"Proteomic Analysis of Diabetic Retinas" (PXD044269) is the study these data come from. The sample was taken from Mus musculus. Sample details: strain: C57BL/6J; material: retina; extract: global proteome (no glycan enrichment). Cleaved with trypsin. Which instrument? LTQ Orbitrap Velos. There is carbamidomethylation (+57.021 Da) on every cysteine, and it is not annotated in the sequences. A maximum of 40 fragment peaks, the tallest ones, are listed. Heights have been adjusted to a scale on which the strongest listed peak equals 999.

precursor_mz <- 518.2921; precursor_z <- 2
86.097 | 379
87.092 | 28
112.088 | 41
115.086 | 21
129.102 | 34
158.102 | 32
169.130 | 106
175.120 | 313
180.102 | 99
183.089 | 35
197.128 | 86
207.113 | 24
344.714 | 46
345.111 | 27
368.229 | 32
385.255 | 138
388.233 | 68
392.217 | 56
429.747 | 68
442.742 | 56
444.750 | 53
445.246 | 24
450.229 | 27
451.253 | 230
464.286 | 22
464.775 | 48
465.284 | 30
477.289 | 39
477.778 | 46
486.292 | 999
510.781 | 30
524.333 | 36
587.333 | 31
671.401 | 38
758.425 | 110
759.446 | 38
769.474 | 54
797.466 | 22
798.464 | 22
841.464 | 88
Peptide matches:
1. LM[Oxidation]SFRPIR - almost certain
Mods: oxidation on M2; Formula: C46H78N14O11S; Calculated monoisotopic mass: 1034.5695 Da; Protein's organism: Mus musculus; Neutral mass: 1034.570 Da
Labelled peaks: precursor-CH4SO^2 = 486.292 | imm L/I = 86.097 | y1 = 175.120 | y3 = 385.255 | y6-NH3 = 758.425 | b2-CH4SO = 197.128 | y6^2 = 388.233 | y5^2 = 344.714 | imm R-NH3 = 112.088 | y5-NH3 = 671.401 | y4-NH3 = 524.333 | y3-NH3 = 368.229 | b5-CH4SO = 587.333 | b7-CH4SO+i = 798.464 | b7-CH4SO = 797.466